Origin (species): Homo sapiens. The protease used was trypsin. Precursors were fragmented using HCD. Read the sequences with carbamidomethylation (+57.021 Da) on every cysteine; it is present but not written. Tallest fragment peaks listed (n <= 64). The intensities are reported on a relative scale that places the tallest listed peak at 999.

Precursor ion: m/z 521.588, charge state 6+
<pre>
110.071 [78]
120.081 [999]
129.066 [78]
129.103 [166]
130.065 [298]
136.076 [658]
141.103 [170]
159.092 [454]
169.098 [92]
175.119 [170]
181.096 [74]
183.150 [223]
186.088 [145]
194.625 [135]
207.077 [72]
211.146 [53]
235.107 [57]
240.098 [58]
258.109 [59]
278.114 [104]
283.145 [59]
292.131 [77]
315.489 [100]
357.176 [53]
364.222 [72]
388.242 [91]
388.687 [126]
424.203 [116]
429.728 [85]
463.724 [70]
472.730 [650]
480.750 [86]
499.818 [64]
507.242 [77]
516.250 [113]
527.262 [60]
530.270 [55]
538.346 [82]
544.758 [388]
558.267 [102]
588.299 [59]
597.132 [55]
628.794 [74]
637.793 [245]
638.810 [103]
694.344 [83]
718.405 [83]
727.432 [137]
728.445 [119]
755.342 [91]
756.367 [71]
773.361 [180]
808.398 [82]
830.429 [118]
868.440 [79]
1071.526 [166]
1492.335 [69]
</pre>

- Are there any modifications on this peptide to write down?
  None to report.

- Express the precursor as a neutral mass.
  3123.484 Da, which is the difference m/z − 1.00728 multiplied by 6.

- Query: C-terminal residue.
  Arginine [R].

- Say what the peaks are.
  175.119 [y1], 388.242 [y3], 194.625 [y3++], 388.687 [y7++], 424.203 [y8++], 472.730 [y9++], 315.489 [y9+++], 516.250 [y10++], 544.758 [y11++], 637.793 [y12++], 694.344 [y13++], 808.398 [y15++], 235.107 [b2], 558.267 [b5], 773.361 [b8], 1071.526 [b11], 463.724 [y9-H2O++], 507.242 [y10-H2O++], 628.794 [y12-H2O++], 755.342 [b8-H2O], 868.440 [b9-H2O], 527.262 [b11-H2O++], 530.270 [a5], 141.103 [int PA-CO], 169.098 [int PA], 186.088 [int GQ], 240.098 [int QE-H2O], 258.109 [int QE], 292.131 [int YQ], 357.176 [int QEV], 110.071 [immonium H], 120.081 [immonium F], 136.076 [immonium Y], 159.092 [immonium W]

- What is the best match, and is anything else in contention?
  FSSHVGGTLGQFYQEVLWGSPAASDDGRR
ID confidence: 99%

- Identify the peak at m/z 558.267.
  You are looking at b5 at m/z 558.267, which corresponds to the first 5 residues (FSSHV), charge 1+.

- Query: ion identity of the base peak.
  The annotation at m/z 120.081 is immonium F, which stands for the immonium ion of phenylalanine.

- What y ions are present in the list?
  y1, y3, y7, y8, y9, y10, y11, y12, y13 and y15.

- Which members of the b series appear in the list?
  b2, b5, b8 and b11.